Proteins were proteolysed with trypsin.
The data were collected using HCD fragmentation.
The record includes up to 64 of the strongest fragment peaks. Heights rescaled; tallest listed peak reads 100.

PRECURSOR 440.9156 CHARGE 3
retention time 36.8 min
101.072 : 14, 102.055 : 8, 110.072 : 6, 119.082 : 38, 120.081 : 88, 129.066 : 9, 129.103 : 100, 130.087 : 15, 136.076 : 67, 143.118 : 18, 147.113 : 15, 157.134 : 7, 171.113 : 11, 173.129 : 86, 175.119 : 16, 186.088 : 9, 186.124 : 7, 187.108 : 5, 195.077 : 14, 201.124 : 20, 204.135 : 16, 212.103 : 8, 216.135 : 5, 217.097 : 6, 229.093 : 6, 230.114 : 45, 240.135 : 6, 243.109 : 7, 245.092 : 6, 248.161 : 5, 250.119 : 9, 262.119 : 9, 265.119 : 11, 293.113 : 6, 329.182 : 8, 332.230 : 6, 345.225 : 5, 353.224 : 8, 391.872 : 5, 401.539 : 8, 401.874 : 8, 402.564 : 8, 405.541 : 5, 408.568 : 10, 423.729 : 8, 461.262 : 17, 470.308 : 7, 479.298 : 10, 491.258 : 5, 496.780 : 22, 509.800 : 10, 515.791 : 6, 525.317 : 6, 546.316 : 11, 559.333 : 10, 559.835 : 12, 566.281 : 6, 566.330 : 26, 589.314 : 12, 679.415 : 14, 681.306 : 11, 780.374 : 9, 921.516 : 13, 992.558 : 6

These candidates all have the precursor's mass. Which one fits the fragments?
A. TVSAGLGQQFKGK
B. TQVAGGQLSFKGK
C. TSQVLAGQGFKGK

B fits best. The counts of b and y ions that match are 5 for A, 13 for B and 4 for C.

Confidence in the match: 99%
Annotated peaks:
101.072 → imm Q
120.081 → imm F
129.103 → y1-H2O+
130.087 → y1-NH3+
147.113 → y1+
186.088 → internal-AGG
186.124 → y2-H2O+
187.108 → y2-NH3+
204.135 → y2+
212.103 → b2-H2O+
230.114 → b2+
243.109 → internal-GGQ
329.182 → b3+
332.230 → y3+
461.262 → y9++
479.298 → y4+
496.780 → y10++
546.316 → y11++
566.330 → y5+
679.415 → y6+
921.516 → y9+
992.558 → y10+